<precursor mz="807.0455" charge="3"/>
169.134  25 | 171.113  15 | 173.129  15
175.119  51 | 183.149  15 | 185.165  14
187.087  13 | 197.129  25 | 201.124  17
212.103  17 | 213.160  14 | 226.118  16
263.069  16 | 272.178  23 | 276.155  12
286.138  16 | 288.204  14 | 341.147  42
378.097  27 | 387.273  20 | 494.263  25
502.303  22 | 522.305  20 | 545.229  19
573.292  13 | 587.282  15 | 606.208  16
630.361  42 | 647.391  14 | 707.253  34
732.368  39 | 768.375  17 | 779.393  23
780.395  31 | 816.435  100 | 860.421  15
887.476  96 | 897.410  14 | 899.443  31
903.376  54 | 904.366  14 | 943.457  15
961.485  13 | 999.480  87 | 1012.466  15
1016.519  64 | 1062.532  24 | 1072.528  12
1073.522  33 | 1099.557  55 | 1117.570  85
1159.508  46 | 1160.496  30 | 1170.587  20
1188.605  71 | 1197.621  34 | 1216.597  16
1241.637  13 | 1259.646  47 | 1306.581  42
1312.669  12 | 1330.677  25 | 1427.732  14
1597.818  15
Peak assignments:
- 175.119: y1 +R
- 288.204: y2 +I
- 387.273: y3 +V
- 502.303: y4 +D
- 630.361: y5 +Q
- 816.435: y6 +W
- 887.476: y7 +A
- 1016.519: y8 +E
- 1117.570: y9 +T
- 1188.605: y10 +A
- 1259.646: y11 +A
- 1330.677: y12 +A
- 263.069: b2 +M(ox)D
- 378.097: b3 +D
- 606.208: b5 +LD
- 707.253: b6 +T
- 903.376: b8 +PV
- 1160.496: b10 +WA
- 999.480: y8-NH3
- 1099.557: y9-H2O
- 1170.587: y10-H2O
- 1241.637: y11-H2O
- 1312.669: y12-H2O
- 1597.818: y14-H2O
- 169.134: internal PV-CO
- 185.165: internal VI-CO
- 197.129: internal PV
- 213.160: internal VI
Peptide: M(ox)DDLDTPVWAAATEAWQDVIR
Confidence in the match: 0.99
Modified residues: oxidation on M1
Elemental formula: C106H159N27O36S
Calculated mass: 2418.1162 Da
Intensity explained: 59%
Backbone bonds with an ion: 17 of 20
From protein: Vitamin B12-dependent ribonucleotide reductase (nrdJ, A0ABY3YX39)
Location: 517-537
Protein's organism: Streptomyces rimosus

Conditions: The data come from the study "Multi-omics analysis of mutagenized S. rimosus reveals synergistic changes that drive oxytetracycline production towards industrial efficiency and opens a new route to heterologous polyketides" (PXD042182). The biological material was derived from Streptomyces rimosus subsp. rimosus. The sample: material: cells. Protein cleavage by trypsin. Instrument: Q Exactive HF. These are deconvoluted peaks, so an ion of higher charge, the precursor included, can appear at its 1+ m/z.